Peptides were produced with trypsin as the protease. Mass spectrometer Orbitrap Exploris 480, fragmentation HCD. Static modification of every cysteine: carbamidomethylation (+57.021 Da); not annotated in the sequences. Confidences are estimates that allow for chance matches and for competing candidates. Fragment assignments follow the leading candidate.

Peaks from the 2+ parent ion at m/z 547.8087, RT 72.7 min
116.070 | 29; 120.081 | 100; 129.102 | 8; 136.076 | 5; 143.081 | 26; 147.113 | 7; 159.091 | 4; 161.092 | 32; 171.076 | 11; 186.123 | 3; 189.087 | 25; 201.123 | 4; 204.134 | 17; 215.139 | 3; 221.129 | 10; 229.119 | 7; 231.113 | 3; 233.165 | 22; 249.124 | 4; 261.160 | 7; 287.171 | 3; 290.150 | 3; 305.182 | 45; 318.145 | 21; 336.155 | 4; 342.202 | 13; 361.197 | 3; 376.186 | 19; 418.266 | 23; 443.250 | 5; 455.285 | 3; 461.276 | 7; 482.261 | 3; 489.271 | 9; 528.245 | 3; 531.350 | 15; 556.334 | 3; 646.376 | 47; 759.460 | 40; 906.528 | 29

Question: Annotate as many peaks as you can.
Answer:
- 147.11: y1 +K
- 204.13: y2 +G
- 305.18: y3 +T
- 418.27: y4 +I
- 531.35: y5 +I
- 646.38: y6 +D
- 759.46: y7 +L
- 906.53: y8 +F
- 189.09: b2 +ST
- 336.16: b3 +F
- 129.10: y1-H2O
- 186.12: y2-H2O
- 287.17: y3-H2O
- 171.08: b2-H2O
- 318.15: b3-H2O
- 161.09: a2
- 201.12: internal LD-CO
- 215.14: internal IT
- 221.13: internal TF-CO
- 229.12: internal LD
- 231.11: internal TF-H2O
- 233.17: internal FL-CO
- 249.12: internal TF
- 261.16: internal FL
- 342.20: internal LDI
- 376.19: internal FLD
- 443.25: internal DIIT
- 455.29: internal LDII
- 489.27: internal FLDI
- 120.08: immonium F

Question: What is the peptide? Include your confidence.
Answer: STFLDIITGK
Estimated probability: 99%

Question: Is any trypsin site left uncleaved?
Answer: There are none.

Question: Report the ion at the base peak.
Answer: m/z 120.081 = immonium F; the immonium ion of phenylalanine.